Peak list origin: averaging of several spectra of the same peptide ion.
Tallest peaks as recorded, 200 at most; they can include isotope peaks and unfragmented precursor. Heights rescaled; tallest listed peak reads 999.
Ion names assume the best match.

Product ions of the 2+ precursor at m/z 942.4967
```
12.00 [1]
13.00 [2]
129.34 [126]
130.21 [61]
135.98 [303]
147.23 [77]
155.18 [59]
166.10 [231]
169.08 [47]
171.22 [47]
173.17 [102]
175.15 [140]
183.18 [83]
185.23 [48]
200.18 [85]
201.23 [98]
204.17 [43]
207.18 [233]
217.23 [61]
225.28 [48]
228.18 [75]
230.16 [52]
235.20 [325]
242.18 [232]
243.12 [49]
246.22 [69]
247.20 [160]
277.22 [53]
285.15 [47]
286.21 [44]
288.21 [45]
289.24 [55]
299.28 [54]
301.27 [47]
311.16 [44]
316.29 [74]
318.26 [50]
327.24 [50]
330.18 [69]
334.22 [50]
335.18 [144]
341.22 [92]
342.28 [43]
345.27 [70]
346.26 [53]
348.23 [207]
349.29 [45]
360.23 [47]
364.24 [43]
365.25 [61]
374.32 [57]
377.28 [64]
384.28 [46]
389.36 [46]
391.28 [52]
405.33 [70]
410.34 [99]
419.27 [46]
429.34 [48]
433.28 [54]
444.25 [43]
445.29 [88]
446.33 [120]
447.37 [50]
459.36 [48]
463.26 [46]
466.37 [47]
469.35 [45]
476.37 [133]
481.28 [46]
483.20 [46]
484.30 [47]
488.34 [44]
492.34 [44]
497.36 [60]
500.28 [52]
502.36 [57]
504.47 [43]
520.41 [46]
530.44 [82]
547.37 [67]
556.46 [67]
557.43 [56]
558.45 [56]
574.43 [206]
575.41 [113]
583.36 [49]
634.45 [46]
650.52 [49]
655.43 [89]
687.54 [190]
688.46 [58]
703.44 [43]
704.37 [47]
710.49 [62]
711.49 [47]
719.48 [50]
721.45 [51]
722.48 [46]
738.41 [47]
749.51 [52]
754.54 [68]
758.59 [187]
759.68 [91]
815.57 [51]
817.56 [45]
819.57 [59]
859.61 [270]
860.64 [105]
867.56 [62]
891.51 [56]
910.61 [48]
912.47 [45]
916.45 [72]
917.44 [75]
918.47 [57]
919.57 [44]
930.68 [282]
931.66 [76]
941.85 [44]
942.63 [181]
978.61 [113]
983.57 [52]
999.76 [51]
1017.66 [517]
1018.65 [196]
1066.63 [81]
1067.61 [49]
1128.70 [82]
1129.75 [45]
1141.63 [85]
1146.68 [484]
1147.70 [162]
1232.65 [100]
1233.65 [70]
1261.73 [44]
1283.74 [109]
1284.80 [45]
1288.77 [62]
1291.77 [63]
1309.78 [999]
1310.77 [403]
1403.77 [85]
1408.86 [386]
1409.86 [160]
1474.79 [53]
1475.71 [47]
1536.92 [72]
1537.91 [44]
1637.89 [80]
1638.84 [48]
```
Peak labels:
m/z 175.15: y1
m/z 288.21: y2
m/z 345.27: y3
m/z 446.33: y4
m/z 574.43: y5
m/z 687.54: y6
m/z 758.59: y7
m/z 859.61: y8
m/z 930.68: y9
m/z 1017.66: y10
m/z 1146.68: y11
m/z 1309.78: y12
m/z 655.43: y12^2
m/z 1408.86: y13
m/z 1536.92: y14
m/z 235.20: b2
m/z 348.23: b3
m/z 476.37: b4
m/z 575.41: b5
m/z 738.41: b6
m/z 867.56: b7
m/z 429.34: y4-NH3
m/z 556.46: y5-H2O
m/z 1128.70: y11-H2O
m/z 1291.77: y12-H2O
m/z 217.23: b2-H2O
m/z 330.18: b3-H2O
m/z 459.36: b4-NH3
m/z 721.45: b6-NH3
m/z 207.18: a2
m/z 547.37: a5
m/z 710.49: a6
m/z 135.98: imm. Y
m/z 447.37: y4 iso1
m/z 688.46: y6 iso1
m/z 759.68: y7 iso1
m/z 860.64: y8 iso1
m/z 931.66: y9 iso1
m/z 1018.65: y10 iso1
m/z 1147.70: y11 iso1
m/z 1409.86: y13 iso1
m/z 1537.91: y14 iso1
Proposed peptide: AYLQVYESATAIQTGLR
ID confidence: very strong, 99%
Elemental formula: C84H134N22O27
Bonds covered: 15 of 16
Order not shown by the fragments: A1-Y2

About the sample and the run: Sample source (organism): Zea mays. Peptides were fragmented with HCD. MS2 resolution: low (0.5 m/z tolerance).